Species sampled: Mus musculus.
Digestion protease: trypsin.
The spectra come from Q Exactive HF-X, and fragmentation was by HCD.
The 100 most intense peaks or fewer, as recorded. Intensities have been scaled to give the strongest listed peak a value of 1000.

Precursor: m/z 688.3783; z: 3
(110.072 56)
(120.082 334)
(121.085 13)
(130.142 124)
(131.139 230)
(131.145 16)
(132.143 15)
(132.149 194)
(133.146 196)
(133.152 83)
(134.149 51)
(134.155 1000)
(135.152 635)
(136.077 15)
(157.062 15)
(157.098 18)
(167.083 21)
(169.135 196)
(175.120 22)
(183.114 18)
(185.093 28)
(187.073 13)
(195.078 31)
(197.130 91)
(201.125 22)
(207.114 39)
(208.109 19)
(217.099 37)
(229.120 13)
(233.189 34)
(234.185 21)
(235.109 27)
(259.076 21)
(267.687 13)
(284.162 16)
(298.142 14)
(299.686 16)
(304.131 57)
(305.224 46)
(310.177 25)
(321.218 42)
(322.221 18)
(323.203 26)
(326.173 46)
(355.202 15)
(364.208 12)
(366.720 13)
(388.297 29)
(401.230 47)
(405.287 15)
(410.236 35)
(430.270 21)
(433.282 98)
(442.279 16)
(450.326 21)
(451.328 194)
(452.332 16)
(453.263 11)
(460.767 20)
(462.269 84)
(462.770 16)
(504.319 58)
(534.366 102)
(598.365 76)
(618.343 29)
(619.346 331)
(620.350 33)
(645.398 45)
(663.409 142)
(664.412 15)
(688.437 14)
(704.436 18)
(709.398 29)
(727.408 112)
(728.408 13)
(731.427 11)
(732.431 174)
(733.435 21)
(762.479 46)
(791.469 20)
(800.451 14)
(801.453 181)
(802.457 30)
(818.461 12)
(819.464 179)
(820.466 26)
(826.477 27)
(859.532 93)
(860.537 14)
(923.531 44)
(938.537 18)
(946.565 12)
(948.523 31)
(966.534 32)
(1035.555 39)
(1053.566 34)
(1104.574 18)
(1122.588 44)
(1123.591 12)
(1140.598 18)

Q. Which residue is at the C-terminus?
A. Lysine (K).

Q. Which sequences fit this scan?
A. (tmtpro)-QADLSFSSPVEM(ox)K(tmtpro) [confident, 99%]

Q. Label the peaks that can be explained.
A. 134.155 is tag reporter | 135.152 is tag reporter | 120.082 is immonium F | 619.346 is b3 | 131.139 is tag reporter | 133.146 is tag reporter | 169.135 is int PV-28 | 451.328 is y1 | 132.149 is tag reporter | 801.453 is b5-18 | 819.464 is b5 | 732.431 is b4 | 663.409 is y3-64 | 130.142 is tag reporter | 727.408 is y3 | 534.366 is y2-64 | 433.282 is b1 | 859.532 is y5-64 | 197.130 is int PV | 462.269 is y5^2+ | 133.152 is tag reporter | 598.365 is y2 | 504.319 is b2 | 134.149 is tag reporter | 762.479 is y4-64 | 326.173 is int PVE | 923.531 is y5 | 1122.588 is b8-18 | 207.114 is int SF-28 | 1035.555 is b7-18 | 217.099 is int SF-18 | 1053.566 is b7 | 620.350 is b3 13C | 966.534 is b6 | 948.523 is b6-18 | 802.457 is b5-18 13C | 709.398 is y3-18 | 185.093 is int SP | 235.109 is int SF | 826.477 is y4 | 820.466 is b5 13C | 201.125 is int LS | 733.435 is b4 13C | 167.083 is int SP-18 | 430.270 is y5-64^2+ | 791.469 is a5 | 704.436 is a4 | 183.114 is int LS-18 | 1140.598 is b8 | 157.098 is int SP-28 | 938.537 is a6 | 131.145 is tag reporter | 452.332 is y1 13C | 462.770 is y5^2+ 13C | 284.162 is int SPV | 299.686 is y2^2+ | 132.143 is tag reporter | 355.202 is y3-18^2+ | 405.287 is a1 | 664.412 is y3-64 13C | 860.537 is y5-64 13C | 267.687 is y2-64^2+ | 121.085 is immonium F 13C | 187.073 is int AD | 229.120 is int DL | 728.408 is y3 13C | 946.565 is y6-64 | 364.208 is y3^2+ | 1123.591 is b8-18 13C | 453.263 is y5-18^2+